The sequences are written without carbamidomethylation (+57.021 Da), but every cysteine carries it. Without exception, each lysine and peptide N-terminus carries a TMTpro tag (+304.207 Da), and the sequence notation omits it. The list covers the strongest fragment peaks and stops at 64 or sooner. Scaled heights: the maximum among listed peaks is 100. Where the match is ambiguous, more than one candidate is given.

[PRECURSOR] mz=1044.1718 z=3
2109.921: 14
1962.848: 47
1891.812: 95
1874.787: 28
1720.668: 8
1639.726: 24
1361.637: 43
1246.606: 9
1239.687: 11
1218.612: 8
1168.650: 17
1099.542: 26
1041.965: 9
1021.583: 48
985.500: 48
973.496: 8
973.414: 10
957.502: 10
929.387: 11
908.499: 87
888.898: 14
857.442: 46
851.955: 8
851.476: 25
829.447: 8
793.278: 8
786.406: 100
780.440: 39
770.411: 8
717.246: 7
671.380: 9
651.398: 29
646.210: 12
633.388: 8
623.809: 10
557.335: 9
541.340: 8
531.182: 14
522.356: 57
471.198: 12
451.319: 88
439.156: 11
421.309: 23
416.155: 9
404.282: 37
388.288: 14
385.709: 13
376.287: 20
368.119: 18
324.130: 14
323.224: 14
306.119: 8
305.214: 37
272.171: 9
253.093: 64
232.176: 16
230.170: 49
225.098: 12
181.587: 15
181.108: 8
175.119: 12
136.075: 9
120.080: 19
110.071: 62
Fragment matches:
451.319: y1 +K
522.356: y2 +A
651.398: y3 +E
780.440: y4 +E
851.476: y5 +A
908.499: y6 +G
1021.583: y7 +L
1168.650: y8 +F
1239.687: y9 +A
404.282: b1 +V
557.335: b2 +H[+15.9949]
671.380: b3 +N
786.406: b4 +D
857.442: b5 +A
985.500: b6 +Q
1099.542: b7 +N
1246.606: b8 +F
623.809: b8 2+
1361.637: b9 +D
1639.726: b11 +YD
888.898: b12 2+ +H
1891.812: b13 +D
1962.848: b14 +A
2109.921: b15 +F
633.388: y3-H2O
1874.787: b13-NH3
973.414: b14-NH3 2+
376.287: a1
829.447: a5
957.502: a6
1218.612: a8
225.098: int(DH-CO)
253.093: int(DH)
324.130: int(HDA)
368.119: int(DHD)
416.155: int(YDH)
439.156: int(DHDA)
471.198: int(HDAF)
531.182: int(DYDH)
110.071: imm H
120.080: imm F
136.075: imm Y
305.214: intact tag
Plausible peptides:
#1 VH[+15.9949]NDAQNFDYDHDAFLGAEEAK (0.70)
Observed mass: 3129.494 Da

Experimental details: Species of origin: Mus musculus. Recorded for this sample: material: chondrocytes; extract: total protein (unenriched); fraction: 02. Proteins were cut into peptides with trypsin. Acquired on Orbitrap Fusion Lumos.